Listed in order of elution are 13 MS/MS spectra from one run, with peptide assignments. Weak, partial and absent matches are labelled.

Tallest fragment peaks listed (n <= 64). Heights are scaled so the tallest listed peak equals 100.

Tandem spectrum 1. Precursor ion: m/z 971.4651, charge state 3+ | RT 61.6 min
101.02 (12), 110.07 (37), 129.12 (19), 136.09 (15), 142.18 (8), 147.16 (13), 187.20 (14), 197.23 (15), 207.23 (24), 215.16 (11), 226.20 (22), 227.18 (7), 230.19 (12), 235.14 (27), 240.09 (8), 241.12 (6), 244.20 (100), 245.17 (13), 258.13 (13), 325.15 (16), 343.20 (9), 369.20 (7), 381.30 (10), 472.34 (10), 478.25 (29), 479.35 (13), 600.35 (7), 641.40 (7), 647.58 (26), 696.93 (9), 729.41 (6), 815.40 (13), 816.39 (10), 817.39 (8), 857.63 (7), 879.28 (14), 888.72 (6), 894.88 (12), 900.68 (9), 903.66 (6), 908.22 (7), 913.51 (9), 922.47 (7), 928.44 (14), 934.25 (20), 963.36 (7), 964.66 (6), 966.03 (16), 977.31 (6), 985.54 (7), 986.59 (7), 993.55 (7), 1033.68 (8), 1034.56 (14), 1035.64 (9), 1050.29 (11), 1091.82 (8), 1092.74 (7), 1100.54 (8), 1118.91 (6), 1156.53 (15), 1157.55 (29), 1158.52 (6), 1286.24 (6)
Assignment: LTQEQMDNFRQEVHGNGLSSYPHPK 99%
Identified fragments: 147.16: y1 | 244.20: y2 | 381.30: y3 | 478.25: y4 | 641.40: y5 | 815.40: y7 | 928.44: y8 | 985.54: y9 | 1156.53: y11 | 647.58: y12++ | 696.93: y13++ | 903.66: y16++ | 977.31: y17++ | 1091.82: y19++ | 857.63: y22+++ | 215.16: b2 | 343.20: b3 | 472.34: b4 | 600.35: b5 | 879.28: b14++ | 964.66: b16++ | 129.12: y1-H2O | 226.20: y2-H2O | 325.15: b3-H2O | 187.20: a2 | 110.07: Imm-H | 136.09: Imm-Y

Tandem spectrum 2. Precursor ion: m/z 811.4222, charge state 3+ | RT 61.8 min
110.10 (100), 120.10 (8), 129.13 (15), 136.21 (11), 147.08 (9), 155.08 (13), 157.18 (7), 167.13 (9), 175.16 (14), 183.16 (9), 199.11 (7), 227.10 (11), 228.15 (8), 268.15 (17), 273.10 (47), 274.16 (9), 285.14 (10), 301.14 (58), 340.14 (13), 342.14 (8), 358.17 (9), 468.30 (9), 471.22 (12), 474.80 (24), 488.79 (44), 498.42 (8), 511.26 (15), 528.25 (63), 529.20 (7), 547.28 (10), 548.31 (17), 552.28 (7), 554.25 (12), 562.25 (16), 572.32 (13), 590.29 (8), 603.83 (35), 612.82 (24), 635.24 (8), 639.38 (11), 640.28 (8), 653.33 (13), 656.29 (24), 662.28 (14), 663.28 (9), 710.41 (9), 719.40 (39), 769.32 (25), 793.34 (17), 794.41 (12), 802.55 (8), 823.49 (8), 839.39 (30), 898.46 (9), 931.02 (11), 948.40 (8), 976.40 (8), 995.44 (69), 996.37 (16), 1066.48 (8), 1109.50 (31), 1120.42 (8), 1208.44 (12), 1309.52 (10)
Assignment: HYGLTPLGHFTVNPEIQPGAQR 99%
Identified fragments: 175.16: y1 | 528.25: y5 | 656.29: y6 | 769.32: y7 | 898.46: y8 | 995.44: y9 | 498.42: y9++ | 1109.50: y10 | 1309.52: y12 | 931.02: y17++ | 1066.48: y20++ | 301.14: b2 | 358.17: b3 | 471.22: b4 | 572.32: b5 | 839.39: b8 | 976.40: b9 | 488.79: b9++ | 562.25: b10++ | 612.82: b11++ | 662.28: b12++ | 719.40: b13++ | 157.18: y1-H2O | 285.14: y2-H2O | 511.26: y5-NH3 | 340.14: b3-H2O | 554.25: b5-H2O | 603.83: b11-H2O++ | 653.33: b12-H2O++ | 710.41: b13-H2O++ | 823.49: b15-H2O++ | 1120.42: b21-H2O++ | 273.10: a2 | 948.40: a9 | 110.10: Imm-H | 120.10: Imm-F | 529.20: y5 isotope | 996.37: y9 isotope

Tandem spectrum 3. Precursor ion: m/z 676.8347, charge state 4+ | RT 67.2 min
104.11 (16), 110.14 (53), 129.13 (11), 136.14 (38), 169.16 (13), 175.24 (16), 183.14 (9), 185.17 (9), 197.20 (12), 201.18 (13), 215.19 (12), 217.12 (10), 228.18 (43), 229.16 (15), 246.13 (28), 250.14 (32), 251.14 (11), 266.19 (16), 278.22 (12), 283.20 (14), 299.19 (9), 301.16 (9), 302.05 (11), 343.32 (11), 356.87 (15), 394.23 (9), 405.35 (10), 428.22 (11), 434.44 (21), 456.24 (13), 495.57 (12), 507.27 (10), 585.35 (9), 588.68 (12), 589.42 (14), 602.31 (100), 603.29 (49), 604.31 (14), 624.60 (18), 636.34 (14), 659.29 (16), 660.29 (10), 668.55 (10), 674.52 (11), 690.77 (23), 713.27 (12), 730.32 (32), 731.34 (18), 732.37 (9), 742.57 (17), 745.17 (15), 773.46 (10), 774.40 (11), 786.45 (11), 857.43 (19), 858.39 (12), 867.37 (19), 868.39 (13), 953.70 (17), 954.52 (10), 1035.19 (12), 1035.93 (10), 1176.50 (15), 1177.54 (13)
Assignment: GGLMNYYGTTYHVAPVIHQPGIC(cam)R 90%
Identified fragments: 175.24: y1 | 602.31: y5 | 730.32: y6 | 867.37: y7 | 434.44: y7++ | 1176.50: y10 | 624.60: y11++ | 742.57: y13++ | 495.57: y13+++ | 953.70: y17++ | 1035.19: y18++ | 228.18: b3 | 636.34: b6 | 585.35: y5-NH3 | 713.27: y6-NH3 | 456.24: b5-NH3 | 104.11: Imm-M | 110.14: Imm-H | 136.14: Imm-Y | 603.29: y5 isotope | 731.34: y6 isotope | 868.39: y7 isotope | 1177.54: y10 isotope

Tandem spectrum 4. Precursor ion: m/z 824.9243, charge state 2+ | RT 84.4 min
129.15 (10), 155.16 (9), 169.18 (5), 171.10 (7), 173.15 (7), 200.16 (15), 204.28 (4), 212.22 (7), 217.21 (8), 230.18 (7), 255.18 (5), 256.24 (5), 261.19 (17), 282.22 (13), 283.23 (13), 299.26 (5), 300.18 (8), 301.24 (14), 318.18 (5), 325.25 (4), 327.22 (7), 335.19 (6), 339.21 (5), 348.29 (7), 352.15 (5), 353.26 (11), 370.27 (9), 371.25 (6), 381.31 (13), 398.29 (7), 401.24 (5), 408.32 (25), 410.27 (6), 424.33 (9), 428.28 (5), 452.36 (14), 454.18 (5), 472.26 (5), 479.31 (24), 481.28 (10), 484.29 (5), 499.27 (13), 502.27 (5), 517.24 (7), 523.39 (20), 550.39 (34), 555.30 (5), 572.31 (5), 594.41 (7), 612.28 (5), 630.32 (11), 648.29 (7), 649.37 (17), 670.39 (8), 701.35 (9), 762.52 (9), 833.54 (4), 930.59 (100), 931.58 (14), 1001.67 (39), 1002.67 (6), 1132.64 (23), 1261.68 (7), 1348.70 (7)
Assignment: AGATSEMAPALVAAFGGK 99%
Identified fragments: 204.28: y2 | 261.19: y3 | 408.32: y4 | 479.31: y5 | 550.39: y6 | 649.37: y7 | 762.52: y8 | 833.54: y9 | 930.59: y10 | 1001.67: y11 | 1132.64: y12 | 1261.68: y13 | 1348.70: y14 | 129.15: b2 | 200.16: b3 | 301.24: b4 | 517.24: b6 | 648.29: b7 | 283.23: b4-H2O | 370.27: b5-H2O | 499.27: b6-H2O | 630.32: b7-H2O | 701.35: b8-H2O | 931.58: y10 isotope | 1002.67: y11 isotope

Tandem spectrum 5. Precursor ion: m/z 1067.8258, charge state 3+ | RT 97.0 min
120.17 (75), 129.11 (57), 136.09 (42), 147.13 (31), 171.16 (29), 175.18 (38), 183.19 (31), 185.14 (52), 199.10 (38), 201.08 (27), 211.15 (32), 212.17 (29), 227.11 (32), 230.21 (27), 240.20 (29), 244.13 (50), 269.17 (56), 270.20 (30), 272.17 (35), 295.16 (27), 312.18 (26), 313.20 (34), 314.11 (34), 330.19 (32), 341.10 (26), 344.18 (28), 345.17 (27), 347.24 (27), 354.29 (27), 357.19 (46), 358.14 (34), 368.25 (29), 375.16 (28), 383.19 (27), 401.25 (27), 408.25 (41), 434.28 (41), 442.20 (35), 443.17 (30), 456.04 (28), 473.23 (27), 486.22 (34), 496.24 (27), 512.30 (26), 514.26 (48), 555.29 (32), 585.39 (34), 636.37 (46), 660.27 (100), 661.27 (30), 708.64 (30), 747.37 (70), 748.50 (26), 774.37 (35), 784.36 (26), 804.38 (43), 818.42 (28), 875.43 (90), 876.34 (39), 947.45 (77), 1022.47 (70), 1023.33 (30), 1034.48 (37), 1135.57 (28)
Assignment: KSNPSPYMFFM(ox)QDNDFTLFGASPESSLK 65%; alternatively KSNPSPYM(ox)FFMQDNDFTLFGASPESSLK 25%
Localization is not certain.
Identified fragments, assuming the first: 147.13: y1 | 347.24: y3 | 434.28: y4 | 660.27: y6 | 747.37: y7 | 818.42: y8 | 875.43: y9 | 1022.47: y10 | 1135.57: y11 | 330.19: b3 | 514.26: b5 | 774.37: b7 | 129.11: y1-H2O | 199.10: b2-NH3 | 312.18: b3-H2O | 496.24: b5-H2O | 120.17: Imm-F | 136.09: Imm-Y | 661.27: y6 isotope | 748.50: y7 isotope | 876.34: y9 isotope | 1023.33: y10 isotope

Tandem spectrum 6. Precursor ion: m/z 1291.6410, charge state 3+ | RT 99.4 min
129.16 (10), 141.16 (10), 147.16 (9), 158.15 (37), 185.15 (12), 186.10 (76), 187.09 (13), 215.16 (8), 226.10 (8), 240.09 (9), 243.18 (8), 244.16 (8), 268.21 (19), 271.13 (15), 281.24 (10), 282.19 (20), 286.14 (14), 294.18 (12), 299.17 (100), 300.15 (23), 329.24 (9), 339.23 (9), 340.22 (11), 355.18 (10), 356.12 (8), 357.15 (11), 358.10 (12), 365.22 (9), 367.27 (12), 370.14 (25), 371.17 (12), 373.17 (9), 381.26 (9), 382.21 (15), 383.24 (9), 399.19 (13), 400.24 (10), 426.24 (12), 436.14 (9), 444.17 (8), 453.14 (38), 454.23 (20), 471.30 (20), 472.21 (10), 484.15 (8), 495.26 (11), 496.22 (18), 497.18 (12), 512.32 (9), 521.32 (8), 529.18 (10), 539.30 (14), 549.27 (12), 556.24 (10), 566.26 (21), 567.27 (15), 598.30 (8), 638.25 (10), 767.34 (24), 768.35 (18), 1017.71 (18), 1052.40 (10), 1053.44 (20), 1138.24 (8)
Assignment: NALATLAQDQEASLGDNKPADDLLNLEGLDRDMAFK 90%
Identified fragments: 147.16: y1 | 294.18: y2 | 365.22: y3 | 496.22: y4 | 767.34: y6 | 1052.40: y9 | 1138.24: y20++ | 186.10: b2 | 299.17: b3 | 370.14: b4 | 471.30: b5 | 453.14: b5-H2O | 566.26: b6-H2O | 158.15: a2 | 271.13: a3

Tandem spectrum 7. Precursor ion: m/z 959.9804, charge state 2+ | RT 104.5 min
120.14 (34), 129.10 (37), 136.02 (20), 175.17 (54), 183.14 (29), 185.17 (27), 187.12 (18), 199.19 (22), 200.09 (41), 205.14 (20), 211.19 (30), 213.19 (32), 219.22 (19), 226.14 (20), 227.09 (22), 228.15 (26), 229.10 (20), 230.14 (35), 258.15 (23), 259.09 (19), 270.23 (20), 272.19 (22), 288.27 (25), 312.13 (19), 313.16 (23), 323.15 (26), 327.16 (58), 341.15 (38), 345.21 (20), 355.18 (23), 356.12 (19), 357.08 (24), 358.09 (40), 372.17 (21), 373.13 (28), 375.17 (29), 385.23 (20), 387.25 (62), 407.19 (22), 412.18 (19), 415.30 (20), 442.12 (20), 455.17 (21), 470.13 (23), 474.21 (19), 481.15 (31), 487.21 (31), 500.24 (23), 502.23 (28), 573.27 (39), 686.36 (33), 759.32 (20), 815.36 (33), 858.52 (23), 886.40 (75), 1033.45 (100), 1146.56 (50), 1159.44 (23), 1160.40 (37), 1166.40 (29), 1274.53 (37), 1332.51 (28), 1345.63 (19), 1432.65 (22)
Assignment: DNQESAQLFAELADVIR 99%
Identified fragments: 175.17: y1 | 288.27: y2 | 387.25: y3 | 502.23: y4 | 573.27: y5 | 686.36: y6 | 815.36: y7 | 886.40: y8 | 1146.56: y10 | 1274.53: y11 | 1345.63: y12 | 1432.65: y13 | 230.14: b2 | 358.09: b3 | 487.21: b4 | 270.23: y2-H2O | 341.15: b3-NH3 | 470.13: b4-NH3 | 1033.45: y9 or b9 | 120.14: Imm-F

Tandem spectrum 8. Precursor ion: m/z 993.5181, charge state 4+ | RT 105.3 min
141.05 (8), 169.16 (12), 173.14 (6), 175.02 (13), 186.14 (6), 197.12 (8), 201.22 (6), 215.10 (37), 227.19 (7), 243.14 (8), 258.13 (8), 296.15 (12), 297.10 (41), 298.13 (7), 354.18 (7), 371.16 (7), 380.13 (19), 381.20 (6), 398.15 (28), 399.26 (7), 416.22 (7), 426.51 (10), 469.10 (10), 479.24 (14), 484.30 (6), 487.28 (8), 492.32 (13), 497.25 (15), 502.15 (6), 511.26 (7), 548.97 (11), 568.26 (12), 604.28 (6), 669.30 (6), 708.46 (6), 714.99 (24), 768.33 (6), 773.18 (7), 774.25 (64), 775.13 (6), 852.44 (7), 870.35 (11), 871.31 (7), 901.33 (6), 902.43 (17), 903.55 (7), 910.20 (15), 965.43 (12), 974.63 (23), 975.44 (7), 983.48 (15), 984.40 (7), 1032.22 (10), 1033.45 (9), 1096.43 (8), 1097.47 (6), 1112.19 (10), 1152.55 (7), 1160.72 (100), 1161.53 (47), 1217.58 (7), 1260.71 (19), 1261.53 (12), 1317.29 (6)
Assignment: EIPAQTVASASGLILSIPC(cam)DEFKDSARPDETISLALR 90%
Identified fragments: 175.02: y1 | 902.43: y8 | 714.99: y13++ | 974.63: y17++ | 1032.22: y18++ | 1112.19: y19++ | 1160.72: y20++ | 774.25: y20+++ | 1260.71: y22++ | 1317.29: y23++ | 243.14: b2 | 215.10: a2 | 511.26: a5 | 910.20: y16++ or y24-H2O+++ | 903.55: y8 isotope

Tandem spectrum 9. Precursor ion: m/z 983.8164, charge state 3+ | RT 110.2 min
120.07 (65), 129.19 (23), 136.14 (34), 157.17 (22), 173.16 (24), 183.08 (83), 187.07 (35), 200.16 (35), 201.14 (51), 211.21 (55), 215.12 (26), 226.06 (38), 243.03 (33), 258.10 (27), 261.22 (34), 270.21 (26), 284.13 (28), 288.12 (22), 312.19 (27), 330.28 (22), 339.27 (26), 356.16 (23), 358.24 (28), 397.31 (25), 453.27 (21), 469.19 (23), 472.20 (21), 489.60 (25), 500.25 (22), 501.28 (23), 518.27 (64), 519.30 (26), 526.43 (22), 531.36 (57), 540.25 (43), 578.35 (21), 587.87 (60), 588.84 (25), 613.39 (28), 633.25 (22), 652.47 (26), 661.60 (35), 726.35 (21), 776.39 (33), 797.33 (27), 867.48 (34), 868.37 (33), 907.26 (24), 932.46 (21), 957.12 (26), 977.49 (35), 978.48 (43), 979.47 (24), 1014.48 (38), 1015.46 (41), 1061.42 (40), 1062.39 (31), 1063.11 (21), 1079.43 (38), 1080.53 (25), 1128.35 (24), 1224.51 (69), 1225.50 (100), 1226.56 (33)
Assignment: YPAVM(ox)ESIATLEAEGFPIFAYDGSLGGK 90%
Identified fragments: 518.27: y6 | 633.25: y7 | 867.48: y9 | 1014.48: y10 | 1224.51: y12 | 578.35: b5 | 907.26: b8 | 978.48: b9 | 1079.43: b10 | 129.19: y1-H2O | 356.16: y4-H2O | 500.25: y6-H2O | 501.28: y6-NH3 | 243.03: b2-H2O or y3-H2O | 261.22: y3 or b2 | 120.07: Imm-F | 136.14: Imm-Y | 519.30: y6 isotope | 979.47: b9 isotope | 1080.53: b10 isotope

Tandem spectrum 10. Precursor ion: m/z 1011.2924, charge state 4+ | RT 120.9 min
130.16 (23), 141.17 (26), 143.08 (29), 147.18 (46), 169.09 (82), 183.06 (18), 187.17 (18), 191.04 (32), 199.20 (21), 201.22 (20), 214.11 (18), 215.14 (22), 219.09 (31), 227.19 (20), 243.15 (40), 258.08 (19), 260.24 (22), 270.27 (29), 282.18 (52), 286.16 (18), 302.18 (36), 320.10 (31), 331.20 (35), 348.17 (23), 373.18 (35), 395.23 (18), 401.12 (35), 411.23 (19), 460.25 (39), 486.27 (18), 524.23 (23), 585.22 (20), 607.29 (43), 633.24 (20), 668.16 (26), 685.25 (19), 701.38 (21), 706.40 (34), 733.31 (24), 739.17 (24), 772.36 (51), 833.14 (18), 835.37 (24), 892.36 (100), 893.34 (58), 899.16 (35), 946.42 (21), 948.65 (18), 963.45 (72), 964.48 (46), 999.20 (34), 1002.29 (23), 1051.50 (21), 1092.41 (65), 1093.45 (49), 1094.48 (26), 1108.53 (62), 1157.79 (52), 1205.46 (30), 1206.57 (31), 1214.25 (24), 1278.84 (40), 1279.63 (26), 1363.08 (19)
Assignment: SMTVTTMGQRPTKPLPFQVNVIEPAILEAGEVFEAIK 99%
Identified fragments: 147.18: y1 | 260.24: y2 | 331.20: y3 | 460.25: y4 | 607.29: y5 | 706.40: y6 | 835.37: y7 | 892.36: y8 | 963.45: y9 | 1092.41: y10 | 219.09: b2 | 320.10: b3 | 668.16: b18+++ | 1051.50: b19++ | 1108.53: b20++ | 739.17: b20+++ | 1157.79: b21++ | 772.36: b21+++ | 1214.25: b22++ | 1278.84: b23++ | 1363.08: b25++ | 243.15: y2-NH3 | 946.42: y9-NH3 | 401.12: b4-H2O | 191.04: a2 | 701.38: b19+++ or b13-H2O++ | 893.34: y8 isotope | 964.48: y9 isotope

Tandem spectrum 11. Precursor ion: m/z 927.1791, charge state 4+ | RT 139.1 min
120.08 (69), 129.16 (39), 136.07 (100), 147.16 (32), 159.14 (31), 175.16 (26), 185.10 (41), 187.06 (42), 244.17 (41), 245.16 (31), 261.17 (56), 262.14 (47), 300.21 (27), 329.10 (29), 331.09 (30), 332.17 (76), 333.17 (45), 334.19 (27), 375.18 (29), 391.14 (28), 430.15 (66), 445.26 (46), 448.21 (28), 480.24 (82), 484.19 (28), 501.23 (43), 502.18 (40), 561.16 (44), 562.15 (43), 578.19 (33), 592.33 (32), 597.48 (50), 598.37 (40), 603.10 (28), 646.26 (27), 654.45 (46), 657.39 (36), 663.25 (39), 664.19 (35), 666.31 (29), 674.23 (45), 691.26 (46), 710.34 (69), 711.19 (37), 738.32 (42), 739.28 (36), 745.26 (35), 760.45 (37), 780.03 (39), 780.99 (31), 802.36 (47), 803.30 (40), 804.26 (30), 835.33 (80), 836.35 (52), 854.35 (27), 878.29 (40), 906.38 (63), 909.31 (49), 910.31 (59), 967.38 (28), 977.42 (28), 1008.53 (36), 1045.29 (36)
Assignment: YDANNIYLATTYSETLNMTTFGEDAAGDAFIANK 90%
Identified fragments: 147.16: y1 | 261.17: y2 | 332.17: y3 | 445.26: y4 | 592.33: y5 | 663.25: y6 | 835.33: y8 | 906.38: y9 | 977.42: y10 | 578.19: b5 | 691.26: b6 | 854.35: b7 | 967.38: b8 | 484.19: b8++ | 646.26: y6-NH3 | 120.08: Imm-F | 136.07: Imm-Y | 836.35: y8 isotope

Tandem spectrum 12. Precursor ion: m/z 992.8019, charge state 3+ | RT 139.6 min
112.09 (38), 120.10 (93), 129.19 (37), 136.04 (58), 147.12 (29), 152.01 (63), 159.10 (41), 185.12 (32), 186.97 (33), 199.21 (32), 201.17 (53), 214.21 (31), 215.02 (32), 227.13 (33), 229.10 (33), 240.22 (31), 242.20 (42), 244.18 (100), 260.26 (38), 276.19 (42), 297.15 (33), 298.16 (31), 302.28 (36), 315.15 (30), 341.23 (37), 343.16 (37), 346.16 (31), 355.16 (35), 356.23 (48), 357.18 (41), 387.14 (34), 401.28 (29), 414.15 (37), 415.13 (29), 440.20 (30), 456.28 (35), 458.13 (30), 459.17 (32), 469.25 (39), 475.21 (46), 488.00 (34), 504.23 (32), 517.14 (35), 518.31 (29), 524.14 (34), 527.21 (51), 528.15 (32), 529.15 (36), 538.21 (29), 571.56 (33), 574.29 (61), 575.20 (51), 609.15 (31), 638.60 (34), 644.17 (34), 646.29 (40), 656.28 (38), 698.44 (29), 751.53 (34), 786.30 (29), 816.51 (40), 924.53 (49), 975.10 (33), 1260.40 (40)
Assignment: ASVGVMAEGEYTFGTAEPEEM(ox)TVVSGALK 85%
Identified fragments: 147.12: y1 | 260.26: y2 | 475.21: y5 | 574.29: y6 | 159.10: b2 | 315.15: b4 | 414.15: b5 | 786.30: b16++ | 458.13: y5-NH3 | 527.21: b6-H2O | 120.10: Imm-F | 136.04: Imm-Y

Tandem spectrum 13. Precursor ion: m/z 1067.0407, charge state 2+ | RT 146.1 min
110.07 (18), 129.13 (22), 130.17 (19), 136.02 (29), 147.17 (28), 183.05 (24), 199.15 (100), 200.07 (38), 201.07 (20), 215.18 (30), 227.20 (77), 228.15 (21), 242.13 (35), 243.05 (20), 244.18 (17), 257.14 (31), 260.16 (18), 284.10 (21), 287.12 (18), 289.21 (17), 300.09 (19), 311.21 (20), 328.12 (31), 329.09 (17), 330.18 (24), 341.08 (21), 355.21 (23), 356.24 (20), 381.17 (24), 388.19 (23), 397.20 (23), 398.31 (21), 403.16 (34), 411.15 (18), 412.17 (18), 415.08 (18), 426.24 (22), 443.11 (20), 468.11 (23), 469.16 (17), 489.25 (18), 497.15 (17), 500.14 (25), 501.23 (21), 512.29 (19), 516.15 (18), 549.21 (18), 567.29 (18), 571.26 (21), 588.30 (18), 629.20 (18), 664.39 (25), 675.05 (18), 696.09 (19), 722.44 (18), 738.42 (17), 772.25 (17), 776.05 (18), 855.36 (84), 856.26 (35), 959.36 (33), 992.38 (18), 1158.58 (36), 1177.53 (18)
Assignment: EVTLDSC(cam)AVAQGNLSVTVNR 90%
Identified fragments: 289.21: y2 | 388.19: y3 | 489.25: y4 | 588.30: y5 | 959.36: y9 | 1158.58: y11 | 330.18: b3 | 443.11: b4 | 415.08: a4

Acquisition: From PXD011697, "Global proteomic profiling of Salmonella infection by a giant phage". The sample was taken from Salmonella phage SPN3US. Recorded for this sample: material: cells; medium: M9CA medium with glucose. The sample was digested using trypsin. The instrument in this experiment was Orbitrap Fusion Lumos. Fragment masses are of low resolution, good to about 0.5 m/z.